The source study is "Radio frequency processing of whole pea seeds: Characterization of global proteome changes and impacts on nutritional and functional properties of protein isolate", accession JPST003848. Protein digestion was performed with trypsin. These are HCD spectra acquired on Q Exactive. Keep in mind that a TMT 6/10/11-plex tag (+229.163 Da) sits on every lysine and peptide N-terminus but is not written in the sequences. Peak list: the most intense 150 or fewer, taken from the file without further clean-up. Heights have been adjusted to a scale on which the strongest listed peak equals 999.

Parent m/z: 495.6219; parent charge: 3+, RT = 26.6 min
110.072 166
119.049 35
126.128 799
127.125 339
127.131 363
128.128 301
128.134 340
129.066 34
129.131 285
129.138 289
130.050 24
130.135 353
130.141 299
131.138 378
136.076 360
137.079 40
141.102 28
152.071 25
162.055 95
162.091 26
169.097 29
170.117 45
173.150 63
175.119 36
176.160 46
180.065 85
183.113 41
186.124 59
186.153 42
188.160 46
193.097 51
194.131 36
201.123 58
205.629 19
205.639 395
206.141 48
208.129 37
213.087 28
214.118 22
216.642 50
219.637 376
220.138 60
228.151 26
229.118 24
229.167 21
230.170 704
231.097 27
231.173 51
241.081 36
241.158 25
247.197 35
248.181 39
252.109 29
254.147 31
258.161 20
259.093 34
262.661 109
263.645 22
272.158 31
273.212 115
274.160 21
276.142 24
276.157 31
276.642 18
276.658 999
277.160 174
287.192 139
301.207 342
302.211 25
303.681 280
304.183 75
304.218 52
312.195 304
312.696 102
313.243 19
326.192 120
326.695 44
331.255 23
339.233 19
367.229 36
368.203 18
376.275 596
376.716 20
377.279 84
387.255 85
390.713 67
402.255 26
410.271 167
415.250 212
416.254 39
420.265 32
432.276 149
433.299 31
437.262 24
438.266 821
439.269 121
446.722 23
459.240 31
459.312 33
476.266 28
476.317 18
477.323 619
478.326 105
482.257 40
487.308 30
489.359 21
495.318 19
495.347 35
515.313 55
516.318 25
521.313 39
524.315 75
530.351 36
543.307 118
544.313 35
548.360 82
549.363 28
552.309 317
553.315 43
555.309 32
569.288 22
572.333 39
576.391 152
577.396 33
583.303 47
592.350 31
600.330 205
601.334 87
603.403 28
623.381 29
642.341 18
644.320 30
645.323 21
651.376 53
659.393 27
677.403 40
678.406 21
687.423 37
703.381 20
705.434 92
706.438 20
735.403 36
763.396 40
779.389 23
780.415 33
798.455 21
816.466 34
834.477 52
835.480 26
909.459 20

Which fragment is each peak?
y1 376.28, y2 477.32, y3 576.39, y4 705.43, y5 834.48, b1 301.21, b2 438.27, b2²⁺ 219.64, b3 552.31, b3²⁺ 276.66, b4 651.38, b4²⁺ 326.19, b5 780.42, b5²⁺ 390.71, b6 909.46, y2-H2O 459.31, y4-H2O 687.42, y5-H2O 816.47, b5-NH3 763.40, b6-NH3²⁺ 446.72, a1 273.21, a2 410.27, a3 524.32, a4 623.38, int(VT-H2O) 183.11, int(NV-CO) 186.12, int(VT) 201.12, int(NV) 214.12, int(VE) 229.12, int(EE-CO) 231.10, int(EE-H2O) 241.08, int(HN) 252.11, int(EE) 259.09, imm. H 110.07, intact tag 230.17, tag reporter 126.13, tag reporter 127.13, tag reporter 127.13, tag reporter 128.13, tag reporter 128.13, tag reporter 129.13, tag reporter 129.14, tag reporter 130.14, tag reporter 130.14, tag reporter 131.14, b2²⁺ 13C 220.14, intact tag 13C 231.17, b3²⁺ 13C 277.16, b1 13C 302.21, b4²⁺ 13C 326.70, y1 13C 377.28, b2 13C 439.27, y2 13C 478.33, b3 13C 553.32, y3 13C 577.40, y4 13C 706.44, y5 13C 835.48

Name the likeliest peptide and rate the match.
AHNVEEVTK
Posterior probability: 99%

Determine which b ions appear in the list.
b1, b2, b3, b4, b5 and b6.

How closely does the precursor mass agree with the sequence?
Expected m/z 495.6206; deviation +2.6 ppm.

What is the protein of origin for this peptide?
Phytocyanin domain-containing protein (KIW84_041309, A0A9D5ARE5, Pisum sativum), residues 226 to 234.

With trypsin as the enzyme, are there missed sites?
None.